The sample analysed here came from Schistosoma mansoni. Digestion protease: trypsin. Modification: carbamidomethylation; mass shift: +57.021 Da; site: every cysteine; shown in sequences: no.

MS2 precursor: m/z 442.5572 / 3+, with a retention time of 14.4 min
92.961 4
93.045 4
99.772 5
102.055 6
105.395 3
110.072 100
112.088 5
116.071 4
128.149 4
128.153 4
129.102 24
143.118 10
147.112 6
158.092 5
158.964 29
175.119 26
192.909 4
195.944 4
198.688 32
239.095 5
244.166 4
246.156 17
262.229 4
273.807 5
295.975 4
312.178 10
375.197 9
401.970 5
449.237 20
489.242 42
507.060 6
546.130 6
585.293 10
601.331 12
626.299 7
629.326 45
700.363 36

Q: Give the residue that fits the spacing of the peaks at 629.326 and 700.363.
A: The interval measures 71.037 and matches alanine (A), residue mass 71.037.

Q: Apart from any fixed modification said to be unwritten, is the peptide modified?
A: No modification to report.

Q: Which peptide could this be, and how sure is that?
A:
* LRETEAHNEAR | 99%

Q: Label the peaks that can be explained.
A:
m/z 102.055: immonium E
m/z 110.072: immonium H
m/z 112.088: immonium R-NH3
m/z 158.092: y1-NH3
m/z 175.119: y1
m/z 246.156: y2
m/z 375.197: y3
m/z 489.242: y4
m/z 601.331: a5
m/z 626.299: y5
m/z 629.326: b5
m/z 700.363: b6

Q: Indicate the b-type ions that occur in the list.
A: b5 and b6.

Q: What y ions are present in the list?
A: y1, y2, y3, y4 and y5.